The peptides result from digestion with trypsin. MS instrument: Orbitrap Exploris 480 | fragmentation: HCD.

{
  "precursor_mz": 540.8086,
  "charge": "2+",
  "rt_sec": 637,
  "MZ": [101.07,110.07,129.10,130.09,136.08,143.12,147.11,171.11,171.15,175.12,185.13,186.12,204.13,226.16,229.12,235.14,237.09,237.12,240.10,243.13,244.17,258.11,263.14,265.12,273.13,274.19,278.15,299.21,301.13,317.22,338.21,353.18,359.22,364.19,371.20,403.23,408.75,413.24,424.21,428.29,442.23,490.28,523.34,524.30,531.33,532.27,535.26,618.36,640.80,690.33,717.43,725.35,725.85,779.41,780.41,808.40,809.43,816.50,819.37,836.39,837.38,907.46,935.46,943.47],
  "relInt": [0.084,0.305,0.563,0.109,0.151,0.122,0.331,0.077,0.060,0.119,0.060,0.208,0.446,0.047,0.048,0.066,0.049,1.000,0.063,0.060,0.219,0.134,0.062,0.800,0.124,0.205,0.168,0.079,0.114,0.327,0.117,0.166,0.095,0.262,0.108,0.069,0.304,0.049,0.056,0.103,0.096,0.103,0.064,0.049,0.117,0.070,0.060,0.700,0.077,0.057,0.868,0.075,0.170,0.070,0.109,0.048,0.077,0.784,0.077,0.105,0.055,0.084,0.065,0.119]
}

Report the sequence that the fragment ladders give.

Precursor (2+) at m/z 540.8086: neutral mass 1079.603 Da.

y series | from C-terminus | start H2O + H+ (19.018):
y1 175.12: +156.10 = R
y2 274.19: +99.07 = V
y3 403.23: +129.04 = E
y4 531.33: +128.10 = K
y5 618.36: +87.03 = S
y6 717.43: +99.07 = V
y7 816.50: +99.07 = V
How far from the last y ion to MH+? 264.11 = tentatively T + Y, order unknown

Starting from a proton (1.007), the b series reads from the N-terminus:
b2 265.12: +264.11 = tentatively T + Y, order unknown
b3 364.19: +99.07 = V

The steps fix [gap 264.11]VVSKEVR, where a mass stands for residues that they leave open.

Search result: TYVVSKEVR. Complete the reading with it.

TY weighs 264.111, for the gap of 264.11.
Total: 1079.598 Da calculated, 1079.603 Da from the precursor.

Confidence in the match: 0.99
Peak annotations: 175.12 y1, 274.19 y2, 403.23 y3, 531.33 y4, 618.36 y5, 717.43 y6, 359.22 y6 2+, 816.50 y7, 408.75 y7 2+, 490.28 y8 2+, 265.12 b2, 364.19 b3, 237.12 a2, 229.12 internal EV, 235.14 internal YV-CO, 263.14 internal YV, 136.08 Imm-Y